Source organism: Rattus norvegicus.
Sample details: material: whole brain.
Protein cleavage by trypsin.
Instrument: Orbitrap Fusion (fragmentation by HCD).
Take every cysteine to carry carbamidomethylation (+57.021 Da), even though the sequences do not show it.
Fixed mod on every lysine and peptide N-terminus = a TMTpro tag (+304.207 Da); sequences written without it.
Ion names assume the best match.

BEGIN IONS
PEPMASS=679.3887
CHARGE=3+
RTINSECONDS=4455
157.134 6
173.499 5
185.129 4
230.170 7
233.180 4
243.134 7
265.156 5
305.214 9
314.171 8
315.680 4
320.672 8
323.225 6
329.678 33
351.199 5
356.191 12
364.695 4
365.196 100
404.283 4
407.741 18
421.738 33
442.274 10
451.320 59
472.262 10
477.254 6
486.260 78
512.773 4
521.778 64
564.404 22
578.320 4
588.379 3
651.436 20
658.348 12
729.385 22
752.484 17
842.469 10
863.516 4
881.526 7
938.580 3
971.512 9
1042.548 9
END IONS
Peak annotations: y1 451.32, y2 564.40, y3 651.44, y4 752.48, y5 881.53, b1 442.27, b2(2+) 265.16, b3 658.35, b3(2+) 329.68, b4 729.39, b4(2+) 365.20, b5 842.47, b5(2+) 421.74, b6 971.51, b6(2+) 486.26, b7 1042.55, b7(2+) 521.78, b8(2+) 578.32, y5-H2O 863.52, b3-H2O(2+) 320.67, b4-H2O(2+) 356.19, b6-H2O(2+) 477.25, b7-H2O(2+) 512.77, int. AL-CO 157.13, int. AL 185.13, int. LE 243.13, int. EAL 314.17, tag ion 305.21
Best hit: HSEALEALETSIK, near certain, 99%
Chemical formula: C77[13C]14H152N18[15N]4O29; Calculated monoisotopic mass: 2035.1447 Da; Error: -0.2 ppm; Intensity explained: 89%; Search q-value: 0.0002; Source protein: FERM, ARHGEF and pleckstrin domain-containing protein 1 (Farp1, F1LYQ8); Location: 648-660; Species: Rattus norvegicus; Measured neutral mass: 2035.144 Da; Residues whose order the peaks leave open: none